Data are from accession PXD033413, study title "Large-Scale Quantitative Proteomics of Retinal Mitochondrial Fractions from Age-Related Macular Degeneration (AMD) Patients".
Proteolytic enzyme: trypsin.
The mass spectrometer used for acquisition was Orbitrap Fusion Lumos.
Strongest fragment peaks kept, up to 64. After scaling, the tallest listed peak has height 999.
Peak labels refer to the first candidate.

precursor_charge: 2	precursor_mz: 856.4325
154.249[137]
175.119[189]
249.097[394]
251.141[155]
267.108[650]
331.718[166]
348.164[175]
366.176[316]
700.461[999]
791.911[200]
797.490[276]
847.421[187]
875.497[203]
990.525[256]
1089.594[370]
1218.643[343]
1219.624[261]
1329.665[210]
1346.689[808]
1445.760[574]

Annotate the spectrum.
175.119 y1, 875.497 y7, 990.525 y8, 1089.594 y9, 1218.643 y10, 1346.689 y11, 1445.760 y12, 791.911 y13(2+), 267.108 b2, 366.176 b3, 1329.665 y11-NH3, 249.097 b2-H2O, 348.164 b3-H2O, 847.421 parent-H2O(2+)

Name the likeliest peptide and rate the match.
EHVQEVDTTEQLKR (confident)

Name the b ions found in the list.
b2 and b3.

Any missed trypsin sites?
1: after K13.

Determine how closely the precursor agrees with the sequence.
The theoretical m/z is 856.4341, which gives an error of -1.9 ppm.

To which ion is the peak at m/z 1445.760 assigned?
m/z 1445.760 is labelled y12, which refers to the last 12 residues (VQEVDTTEQLKR), charge 1+.